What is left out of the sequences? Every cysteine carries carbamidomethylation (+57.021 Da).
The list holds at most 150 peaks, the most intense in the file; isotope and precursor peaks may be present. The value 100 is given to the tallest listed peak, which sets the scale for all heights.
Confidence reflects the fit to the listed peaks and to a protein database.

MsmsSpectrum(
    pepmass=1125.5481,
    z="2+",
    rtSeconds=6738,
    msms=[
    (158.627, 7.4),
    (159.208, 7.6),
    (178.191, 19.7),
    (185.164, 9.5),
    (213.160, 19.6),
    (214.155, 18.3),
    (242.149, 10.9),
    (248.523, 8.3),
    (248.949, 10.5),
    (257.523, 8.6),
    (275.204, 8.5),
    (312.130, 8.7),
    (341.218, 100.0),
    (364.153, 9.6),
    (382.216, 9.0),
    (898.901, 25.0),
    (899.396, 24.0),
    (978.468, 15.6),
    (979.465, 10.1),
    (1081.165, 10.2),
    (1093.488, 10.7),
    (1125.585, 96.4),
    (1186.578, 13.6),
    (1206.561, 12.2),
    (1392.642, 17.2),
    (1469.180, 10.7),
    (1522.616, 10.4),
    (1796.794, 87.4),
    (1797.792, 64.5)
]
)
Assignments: 275.204 y2 +KK, 978.468 y7, 1093.488 y8 +D, 1206.561 y9 +I, 1392.642 y11 +GE, 1796.794 y14 +PFC, 898.901 y14++, 213.160 b2 +IV, 341.218 b3 +Q, 185.164 a2, 214.155 internal QI-CO, 242.149 internal QI, 899.396 y14++ isotope, 979.465 y7 isotope, 1797.792 y14 isotope
Leading candidate: IVQIPFCGEIDCEDWIKK
Posterior probability: 90%
Mods: only the fixed ones | Elemental formula: C101H156N24O30S2 | Calculated mass: 2249.0861 Da | Precursor error: -2.0 ppm | Intensity explained: 65% | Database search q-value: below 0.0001 | From protein: Bifunctional glutamate/proline--tRNA ligase (EPRS1, P07814) | Position in protein: 1442-1459 | Taxon: Homo sapiens | Neutral mass: 2249.082 Da | Order not fixed by the main ion series: I1-V2, P5-C7, G8-E9, C12-I16

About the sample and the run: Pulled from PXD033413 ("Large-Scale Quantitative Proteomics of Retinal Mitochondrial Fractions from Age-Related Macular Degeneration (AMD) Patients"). This sample is of Homo sapiens origin. Experimental condition: material: retinal pigment epithelium, organelle-enriched fraction; clinical group: no AMD (Minnesota Grading System stage 1). Protease used: trypsin. What were the spectra measured on? Orbitrap Fusion Lumos.